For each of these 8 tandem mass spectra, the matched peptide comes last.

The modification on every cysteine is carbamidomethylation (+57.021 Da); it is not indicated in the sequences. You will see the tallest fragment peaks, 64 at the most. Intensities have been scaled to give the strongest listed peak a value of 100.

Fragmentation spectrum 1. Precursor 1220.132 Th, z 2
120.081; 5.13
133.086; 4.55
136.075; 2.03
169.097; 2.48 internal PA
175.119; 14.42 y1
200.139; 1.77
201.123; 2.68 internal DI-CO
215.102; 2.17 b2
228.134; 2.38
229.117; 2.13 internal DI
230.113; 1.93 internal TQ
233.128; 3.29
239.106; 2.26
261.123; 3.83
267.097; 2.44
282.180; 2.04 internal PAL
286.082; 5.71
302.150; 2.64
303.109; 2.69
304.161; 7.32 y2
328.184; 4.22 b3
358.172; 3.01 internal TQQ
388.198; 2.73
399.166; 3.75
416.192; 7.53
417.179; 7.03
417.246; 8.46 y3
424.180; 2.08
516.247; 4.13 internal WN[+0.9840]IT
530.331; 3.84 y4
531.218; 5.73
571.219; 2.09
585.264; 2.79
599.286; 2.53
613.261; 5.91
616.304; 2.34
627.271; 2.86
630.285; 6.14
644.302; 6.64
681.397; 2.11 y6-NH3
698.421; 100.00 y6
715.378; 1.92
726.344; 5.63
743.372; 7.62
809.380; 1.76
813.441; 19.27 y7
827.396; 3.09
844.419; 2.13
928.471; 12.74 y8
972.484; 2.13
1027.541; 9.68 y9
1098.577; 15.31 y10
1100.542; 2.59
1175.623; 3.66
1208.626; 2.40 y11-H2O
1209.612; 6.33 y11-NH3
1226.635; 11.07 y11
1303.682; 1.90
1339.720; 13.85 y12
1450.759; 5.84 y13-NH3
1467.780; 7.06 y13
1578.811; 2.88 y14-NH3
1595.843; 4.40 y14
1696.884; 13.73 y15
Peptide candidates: {"VDIWN[+0.9840]ITQQLQAVDDPALLER isolated at M+1": "high"}
Calculated monoisotopic mass: 2437.2489 Da
Backbone bonds with an ion: 16 of 20
From protein: Glutamate-rich WD repeat-containing protein 1 (LOC118272606, A0A2H1WZA0)

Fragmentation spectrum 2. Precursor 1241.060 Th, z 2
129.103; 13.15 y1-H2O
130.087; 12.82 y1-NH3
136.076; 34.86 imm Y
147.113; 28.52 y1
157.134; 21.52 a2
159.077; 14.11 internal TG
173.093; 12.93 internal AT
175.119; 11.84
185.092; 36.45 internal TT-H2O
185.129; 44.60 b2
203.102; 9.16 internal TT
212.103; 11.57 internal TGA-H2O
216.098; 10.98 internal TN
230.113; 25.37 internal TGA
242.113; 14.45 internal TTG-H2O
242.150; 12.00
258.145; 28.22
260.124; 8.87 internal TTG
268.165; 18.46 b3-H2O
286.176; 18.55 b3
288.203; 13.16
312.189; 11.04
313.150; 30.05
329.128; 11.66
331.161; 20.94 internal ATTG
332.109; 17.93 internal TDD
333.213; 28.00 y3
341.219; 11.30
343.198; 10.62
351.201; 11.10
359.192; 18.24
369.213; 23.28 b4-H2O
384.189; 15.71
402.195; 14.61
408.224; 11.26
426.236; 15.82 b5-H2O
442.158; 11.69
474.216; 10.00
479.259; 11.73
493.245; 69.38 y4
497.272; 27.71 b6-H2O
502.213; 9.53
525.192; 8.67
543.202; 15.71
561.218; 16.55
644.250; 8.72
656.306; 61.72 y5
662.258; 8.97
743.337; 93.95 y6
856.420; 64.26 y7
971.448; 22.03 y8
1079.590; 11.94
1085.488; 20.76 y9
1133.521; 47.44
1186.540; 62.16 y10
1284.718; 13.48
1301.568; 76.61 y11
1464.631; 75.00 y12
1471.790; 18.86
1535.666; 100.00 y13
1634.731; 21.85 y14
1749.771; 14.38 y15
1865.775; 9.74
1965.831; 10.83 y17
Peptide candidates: {"LATTGATDDVAYDTNDLSYCSVK isolated at M+1": "very high"}
Calculated monoisotopic mass: 2479.1061 Da
Backbone bonds with an ion: 17 of 22

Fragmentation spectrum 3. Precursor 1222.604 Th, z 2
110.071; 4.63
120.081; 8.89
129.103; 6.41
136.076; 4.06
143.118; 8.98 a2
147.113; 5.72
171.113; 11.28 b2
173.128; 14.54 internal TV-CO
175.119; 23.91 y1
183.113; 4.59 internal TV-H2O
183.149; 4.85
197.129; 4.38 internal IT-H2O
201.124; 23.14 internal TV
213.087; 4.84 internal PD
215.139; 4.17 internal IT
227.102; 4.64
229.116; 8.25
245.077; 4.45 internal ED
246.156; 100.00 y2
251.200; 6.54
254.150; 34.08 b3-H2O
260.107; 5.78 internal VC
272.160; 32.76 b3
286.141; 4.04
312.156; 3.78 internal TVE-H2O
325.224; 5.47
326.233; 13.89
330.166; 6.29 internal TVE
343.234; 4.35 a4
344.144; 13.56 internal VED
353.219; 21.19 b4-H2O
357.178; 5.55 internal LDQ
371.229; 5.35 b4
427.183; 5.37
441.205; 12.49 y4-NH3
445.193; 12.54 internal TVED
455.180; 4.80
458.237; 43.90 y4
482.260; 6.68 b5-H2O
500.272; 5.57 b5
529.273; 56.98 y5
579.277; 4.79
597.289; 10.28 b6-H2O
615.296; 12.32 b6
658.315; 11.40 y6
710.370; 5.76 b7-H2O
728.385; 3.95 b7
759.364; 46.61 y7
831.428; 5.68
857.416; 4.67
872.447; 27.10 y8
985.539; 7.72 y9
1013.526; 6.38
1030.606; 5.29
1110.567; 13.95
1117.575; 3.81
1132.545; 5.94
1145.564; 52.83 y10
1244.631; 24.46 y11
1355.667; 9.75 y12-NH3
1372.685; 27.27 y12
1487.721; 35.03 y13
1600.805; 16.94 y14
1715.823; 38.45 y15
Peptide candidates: {"GITVEDIDLDQVCLLTEAPDAR isolated at M+1": "very high"}
Calculated monoisotopic mass: 2442.1948 Da
Backbone bonds with an ion: 19 of 21
From protein: Endonuclease/exonuclease/phosphatase family domain-containing protein 1 isoform X1 (LOC118273121, A0A9R0EW43)

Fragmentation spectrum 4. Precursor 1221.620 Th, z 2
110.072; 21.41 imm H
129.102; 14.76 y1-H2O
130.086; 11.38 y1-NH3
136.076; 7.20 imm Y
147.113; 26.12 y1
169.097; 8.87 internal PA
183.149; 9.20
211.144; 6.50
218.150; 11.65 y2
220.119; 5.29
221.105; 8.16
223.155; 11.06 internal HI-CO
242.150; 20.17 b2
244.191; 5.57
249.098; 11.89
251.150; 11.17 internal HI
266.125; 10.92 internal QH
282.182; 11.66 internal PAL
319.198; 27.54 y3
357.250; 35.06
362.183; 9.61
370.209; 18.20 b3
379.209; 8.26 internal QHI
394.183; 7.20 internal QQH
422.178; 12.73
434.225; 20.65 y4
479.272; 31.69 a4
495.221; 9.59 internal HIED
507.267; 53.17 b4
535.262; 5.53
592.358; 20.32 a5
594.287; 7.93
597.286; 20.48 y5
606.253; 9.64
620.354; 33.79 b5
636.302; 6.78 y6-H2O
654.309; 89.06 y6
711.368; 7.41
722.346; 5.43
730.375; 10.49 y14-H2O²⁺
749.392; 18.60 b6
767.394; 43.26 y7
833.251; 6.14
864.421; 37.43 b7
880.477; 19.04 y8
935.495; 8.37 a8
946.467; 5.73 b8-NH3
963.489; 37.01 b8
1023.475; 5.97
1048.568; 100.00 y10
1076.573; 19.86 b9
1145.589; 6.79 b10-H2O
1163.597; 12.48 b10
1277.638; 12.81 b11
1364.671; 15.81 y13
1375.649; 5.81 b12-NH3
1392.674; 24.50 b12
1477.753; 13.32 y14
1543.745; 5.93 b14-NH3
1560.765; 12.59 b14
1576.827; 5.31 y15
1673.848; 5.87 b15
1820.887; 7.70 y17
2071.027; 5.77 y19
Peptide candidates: {"IQQHIEDVLSNDPALIGYDTAK isolated at M+2": "very high"}
Calculated monoisotopic mass: 2439.2282 Da
Backbone bonds with an ion: 19 of 21

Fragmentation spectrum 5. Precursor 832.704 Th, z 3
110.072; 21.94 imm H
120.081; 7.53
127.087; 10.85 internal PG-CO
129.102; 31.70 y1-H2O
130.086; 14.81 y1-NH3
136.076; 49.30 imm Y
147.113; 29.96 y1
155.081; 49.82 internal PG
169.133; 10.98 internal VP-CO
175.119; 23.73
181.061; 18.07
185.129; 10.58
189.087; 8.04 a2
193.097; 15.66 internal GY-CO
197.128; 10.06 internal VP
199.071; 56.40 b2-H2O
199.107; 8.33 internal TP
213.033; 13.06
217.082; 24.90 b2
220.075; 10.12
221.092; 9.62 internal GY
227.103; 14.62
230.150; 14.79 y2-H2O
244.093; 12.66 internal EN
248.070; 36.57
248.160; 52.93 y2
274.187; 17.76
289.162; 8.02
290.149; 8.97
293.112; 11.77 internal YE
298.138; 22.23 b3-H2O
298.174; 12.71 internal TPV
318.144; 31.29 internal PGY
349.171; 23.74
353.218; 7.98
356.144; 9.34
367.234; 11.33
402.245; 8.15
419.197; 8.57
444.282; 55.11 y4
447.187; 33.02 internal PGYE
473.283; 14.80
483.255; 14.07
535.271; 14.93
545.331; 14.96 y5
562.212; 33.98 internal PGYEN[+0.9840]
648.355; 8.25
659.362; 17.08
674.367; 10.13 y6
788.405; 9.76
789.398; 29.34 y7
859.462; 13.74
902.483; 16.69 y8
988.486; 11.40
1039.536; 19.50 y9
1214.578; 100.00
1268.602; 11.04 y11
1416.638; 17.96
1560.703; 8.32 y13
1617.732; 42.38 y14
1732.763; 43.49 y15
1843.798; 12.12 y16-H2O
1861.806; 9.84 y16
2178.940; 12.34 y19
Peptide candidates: {"ESVPGYEN[+0.9840]GYENDHLDETPVTK isolated at M+2": "high"}
Calculated monoisotopic mass: 2493.0820 Da
Backbone bonds with an ion: 15 of 21

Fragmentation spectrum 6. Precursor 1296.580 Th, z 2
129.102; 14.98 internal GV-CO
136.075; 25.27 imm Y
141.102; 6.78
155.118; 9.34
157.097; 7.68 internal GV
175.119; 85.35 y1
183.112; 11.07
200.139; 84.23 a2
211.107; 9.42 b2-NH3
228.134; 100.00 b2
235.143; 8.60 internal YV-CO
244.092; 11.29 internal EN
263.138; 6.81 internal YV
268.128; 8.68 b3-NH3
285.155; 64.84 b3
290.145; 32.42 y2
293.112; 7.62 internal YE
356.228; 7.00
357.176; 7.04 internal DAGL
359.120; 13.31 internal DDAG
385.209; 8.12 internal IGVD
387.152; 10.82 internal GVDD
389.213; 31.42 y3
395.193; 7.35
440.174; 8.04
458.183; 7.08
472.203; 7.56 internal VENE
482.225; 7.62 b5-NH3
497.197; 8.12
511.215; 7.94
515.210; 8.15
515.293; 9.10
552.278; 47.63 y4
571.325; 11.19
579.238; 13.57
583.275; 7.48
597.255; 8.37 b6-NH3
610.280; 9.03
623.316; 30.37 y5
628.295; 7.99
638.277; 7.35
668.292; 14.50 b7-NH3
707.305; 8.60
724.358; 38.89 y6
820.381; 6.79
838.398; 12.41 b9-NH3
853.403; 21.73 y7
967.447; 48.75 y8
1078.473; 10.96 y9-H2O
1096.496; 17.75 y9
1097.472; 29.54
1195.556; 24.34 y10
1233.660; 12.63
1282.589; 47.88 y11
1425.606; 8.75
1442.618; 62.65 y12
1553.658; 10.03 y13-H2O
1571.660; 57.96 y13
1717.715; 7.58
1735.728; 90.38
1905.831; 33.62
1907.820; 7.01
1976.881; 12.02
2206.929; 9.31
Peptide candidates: {"NIGVDDAGLYECSVENETAYVDR isolated at M+3": "very high"}
Calculated monoisotopic mass: 2588.1337 Da
Backbone bonds with an ion: 15 of 22
From protein: Uncharacterized protein LOC118268902 (LOC118268902, A0A9R0D4F6)

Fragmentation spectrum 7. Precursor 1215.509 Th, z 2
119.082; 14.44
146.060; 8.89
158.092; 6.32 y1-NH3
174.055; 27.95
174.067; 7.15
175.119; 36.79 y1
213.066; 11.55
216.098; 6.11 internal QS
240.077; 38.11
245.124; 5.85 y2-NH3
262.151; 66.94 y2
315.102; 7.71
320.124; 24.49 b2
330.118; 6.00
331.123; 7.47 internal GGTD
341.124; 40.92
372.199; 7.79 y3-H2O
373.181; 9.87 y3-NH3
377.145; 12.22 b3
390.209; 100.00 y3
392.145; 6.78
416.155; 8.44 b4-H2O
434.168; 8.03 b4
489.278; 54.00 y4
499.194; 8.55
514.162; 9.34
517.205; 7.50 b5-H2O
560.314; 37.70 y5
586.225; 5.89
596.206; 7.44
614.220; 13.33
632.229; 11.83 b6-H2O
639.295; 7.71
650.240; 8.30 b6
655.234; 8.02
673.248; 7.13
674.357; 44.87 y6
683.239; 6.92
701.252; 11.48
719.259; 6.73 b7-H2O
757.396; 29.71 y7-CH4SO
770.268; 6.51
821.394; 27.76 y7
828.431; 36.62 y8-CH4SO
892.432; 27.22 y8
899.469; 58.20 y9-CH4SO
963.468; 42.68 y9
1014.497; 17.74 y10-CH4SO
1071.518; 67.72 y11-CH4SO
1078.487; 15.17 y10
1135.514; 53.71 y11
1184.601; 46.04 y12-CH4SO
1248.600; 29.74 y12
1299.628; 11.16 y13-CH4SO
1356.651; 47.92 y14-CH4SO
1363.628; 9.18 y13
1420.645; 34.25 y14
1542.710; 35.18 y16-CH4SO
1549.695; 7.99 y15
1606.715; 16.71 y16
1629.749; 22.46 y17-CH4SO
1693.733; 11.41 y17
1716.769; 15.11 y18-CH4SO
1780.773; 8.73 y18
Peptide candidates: {"TW[+31.9898]GGTDSSGEGDLGDAAM[+15.9949]NAVQSR": "high"}
Calculated monoisotopic mass: 2429.0037 Da
Backbone bonds with an ion: 21 of 23

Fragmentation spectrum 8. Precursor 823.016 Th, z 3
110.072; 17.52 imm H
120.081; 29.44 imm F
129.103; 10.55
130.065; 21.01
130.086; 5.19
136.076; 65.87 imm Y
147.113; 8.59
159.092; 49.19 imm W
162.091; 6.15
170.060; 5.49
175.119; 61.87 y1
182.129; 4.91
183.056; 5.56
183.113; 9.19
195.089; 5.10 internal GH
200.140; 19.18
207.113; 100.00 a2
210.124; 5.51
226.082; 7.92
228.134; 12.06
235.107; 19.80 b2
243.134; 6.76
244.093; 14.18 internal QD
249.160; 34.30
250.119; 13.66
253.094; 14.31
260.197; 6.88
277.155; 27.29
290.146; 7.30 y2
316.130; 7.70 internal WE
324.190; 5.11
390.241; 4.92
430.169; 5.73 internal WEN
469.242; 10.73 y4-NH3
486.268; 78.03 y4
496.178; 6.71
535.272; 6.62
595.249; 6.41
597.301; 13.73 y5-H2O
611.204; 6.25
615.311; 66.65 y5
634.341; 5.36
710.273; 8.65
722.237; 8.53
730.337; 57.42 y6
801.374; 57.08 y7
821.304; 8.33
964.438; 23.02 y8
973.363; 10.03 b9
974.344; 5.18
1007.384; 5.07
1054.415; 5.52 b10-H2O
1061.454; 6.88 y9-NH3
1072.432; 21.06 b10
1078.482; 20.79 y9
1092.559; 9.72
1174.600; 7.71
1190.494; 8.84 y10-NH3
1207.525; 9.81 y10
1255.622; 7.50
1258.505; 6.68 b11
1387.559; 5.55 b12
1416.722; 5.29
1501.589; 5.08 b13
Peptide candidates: {"SFQDN[+0.9840]GHGEVWENYADEPVDR isolated at M+2": "high"}
Calculated monoisotopic mass: 2464.0204 Da
Backbone bonds with an ion: 12 of 20
From protein: SFRICE_003544 (LOC118265403, A0A2H1V6R5)

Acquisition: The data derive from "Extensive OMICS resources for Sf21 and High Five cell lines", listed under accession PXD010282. Species listed for the study: Spodoptera frugiperda and Trichoplusia ni. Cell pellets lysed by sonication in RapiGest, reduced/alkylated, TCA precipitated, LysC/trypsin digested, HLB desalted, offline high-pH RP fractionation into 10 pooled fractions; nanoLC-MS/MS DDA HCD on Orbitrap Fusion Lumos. The digestion used trypsin. Charge deconvolution was applied to those fragments whose charge was readable.